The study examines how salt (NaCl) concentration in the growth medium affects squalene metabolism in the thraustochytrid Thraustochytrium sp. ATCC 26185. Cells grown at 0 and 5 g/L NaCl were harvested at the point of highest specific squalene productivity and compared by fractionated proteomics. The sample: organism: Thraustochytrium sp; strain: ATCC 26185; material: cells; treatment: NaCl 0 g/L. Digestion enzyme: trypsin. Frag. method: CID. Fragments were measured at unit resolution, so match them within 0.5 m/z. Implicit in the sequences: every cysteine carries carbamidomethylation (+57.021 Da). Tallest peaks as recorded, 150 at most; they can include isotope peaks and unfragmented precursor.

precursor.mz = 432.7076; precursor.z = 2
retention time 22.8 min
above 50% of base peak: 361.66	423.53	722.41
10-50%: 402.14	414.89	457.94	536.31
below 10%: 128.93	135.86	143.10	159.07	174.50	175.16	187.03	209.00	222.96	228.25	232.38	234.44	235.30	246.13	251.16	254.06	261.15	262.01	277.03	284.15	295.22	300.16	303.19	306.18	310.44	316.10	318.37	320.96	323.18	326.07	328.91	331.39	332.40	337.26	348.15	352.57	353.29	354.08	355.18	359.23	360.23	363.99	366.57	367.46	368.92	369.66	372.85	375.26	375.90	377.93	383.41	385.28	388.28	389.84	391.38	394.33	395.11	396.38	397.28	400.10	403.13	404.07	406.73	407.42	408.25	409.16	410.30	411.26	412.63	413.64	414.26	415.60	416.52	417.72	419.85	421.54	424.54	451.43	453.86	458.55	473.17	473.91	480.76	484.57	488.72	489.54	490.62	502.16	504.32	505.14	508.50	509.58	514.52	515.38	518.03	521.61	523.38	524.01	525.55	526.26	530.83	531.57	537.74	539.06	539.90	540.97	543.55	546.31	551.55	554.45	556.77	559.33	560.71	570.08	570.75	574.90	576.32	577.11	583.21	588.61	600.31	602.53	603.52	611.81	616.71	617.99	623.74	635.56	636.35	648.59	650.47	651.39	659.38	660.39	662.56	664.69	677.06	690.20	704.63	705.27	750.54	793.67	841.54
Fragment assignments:
- 175.16: y1
- 306.18: y2
- 407.42: y3
- 536.31: y4
- 722.41: y5
- 361.66: y5^2+
- 143.10: b2
- 559.33: b5
- 423.53: precursor-H2O^2+
- 159.07: Imm-W
- 408.25: y3 M+1
First choice: AAWETMR (prob. 99%)
Modified residues: none
Theoretical neutral mass: 863.3960 Da
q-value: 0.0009
Neutral mass: 863.401 Da